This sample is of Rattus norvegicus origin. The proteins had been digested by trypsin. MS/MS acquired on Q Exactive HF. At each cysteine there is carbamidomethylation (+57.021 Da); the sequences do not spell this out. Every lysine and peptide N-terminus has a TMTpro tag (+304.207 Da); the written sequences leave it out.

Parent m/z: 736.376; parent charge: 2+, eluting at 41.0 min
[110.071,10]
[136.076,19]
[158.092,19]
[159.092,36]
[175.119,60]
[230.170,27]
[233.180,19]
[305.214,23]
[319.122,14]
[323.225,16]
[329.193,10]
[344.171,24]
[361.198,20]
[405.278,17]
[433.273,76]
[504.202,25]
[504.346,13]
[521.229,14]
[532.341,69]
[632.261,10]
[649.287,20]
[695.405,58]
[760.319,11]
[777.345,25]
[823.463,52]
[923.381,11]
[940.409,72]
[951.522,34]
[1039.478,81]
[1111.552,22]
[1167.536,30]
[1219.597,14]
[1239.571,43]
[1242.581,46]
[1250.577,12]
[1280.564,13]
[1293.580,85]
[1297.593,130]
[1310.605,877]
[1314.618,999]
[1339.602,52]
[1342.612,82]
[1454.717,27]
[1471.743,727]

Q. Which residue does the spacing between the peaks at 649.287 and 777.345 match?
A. The gap amounts to 128.058; the matching residue is glutamine (Q) at residue mass 128.059.

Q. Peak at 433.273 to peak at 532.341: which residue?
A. The peaks are 99.068 apart, matching valine (V) with residue mass 99.068.

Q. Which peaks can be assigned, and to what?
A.
136.076  Y immonium
158.092  y1-NH3
159.092  W immonium
175.119  y1
305.214  intact tag
344.171  y2-NH3
361.198  y2
405.278  a1
433.273  b1
504.202  y3-NH3
504.346  a2
521.229  y3
532.341  b2
632.261  y4-NH3
649.287  y4
695.405  b3
760.319  y5-NH3
777.345  y5
823.463  b4
923.381  y6-NH3
940.409  y6
951.522  b5
1039.478  y7
1111.552  b6
1471.743  parent

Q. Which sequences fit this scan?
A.
  QVYQQCWR (confidence 99%)

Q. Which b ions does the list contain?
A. b1, b2, b3, b4, b5 and b6.

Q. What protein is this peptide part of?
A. CD59 glycoprotein (Cd59, P27274), residues 56 to 63; it is shared, with other genes numbering 1.